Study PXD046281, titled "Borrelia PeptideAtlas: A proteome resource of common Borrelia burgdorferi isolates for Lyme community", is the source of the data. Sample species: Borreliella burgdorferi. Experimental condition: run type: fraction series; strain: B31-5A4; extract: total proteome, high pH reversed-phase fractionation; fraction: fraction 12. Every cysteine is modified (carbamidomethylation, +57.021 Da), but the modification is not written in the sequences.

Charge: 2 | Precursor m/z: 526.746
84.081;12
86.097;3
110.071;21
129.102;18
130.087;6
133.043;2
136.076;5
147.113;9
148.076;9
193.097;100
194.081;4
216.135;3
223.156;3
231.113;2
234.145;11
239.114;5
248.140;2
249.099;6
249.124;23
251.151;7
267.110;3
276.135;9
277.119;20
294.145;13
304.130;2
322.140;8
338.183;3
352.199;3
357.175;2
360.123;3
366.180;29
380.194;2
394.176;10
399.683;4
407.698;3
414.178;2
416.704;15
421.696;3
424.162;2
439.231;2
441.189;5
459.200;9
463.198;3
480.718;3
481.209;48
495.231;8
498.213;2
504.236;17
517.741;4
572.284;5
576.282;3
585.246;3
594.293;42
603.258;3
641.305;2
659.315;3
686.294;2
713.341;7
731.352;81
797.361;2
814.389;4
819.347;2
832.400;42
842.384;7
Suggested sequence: LHDN(deam)LDN(deam)PL
Chance of being right: 0.90
Other possibilities: none in contention
Modified residues: deamidation on N4 and deamidation on N7; Molecular formula: C45H69N11O18; Intensity explained: 26%; Observed mass: 1051.477 Da; Order taken from the database: L1-H2, D6-L9
Explained peaks:
L/I immonium 86.097
H immonium 110.071
a(2) 223.156
b(2) 251.151
a(3) 338.183
b(3) 366.180
y(4)-H2O 441.189
y(4) 459.200
b(4)-H2O 463.198
b(4) 481.209
parent-H2O++ 517.741
y(5) 572.284
b(5)-H2O 576.282
b(5) 594.293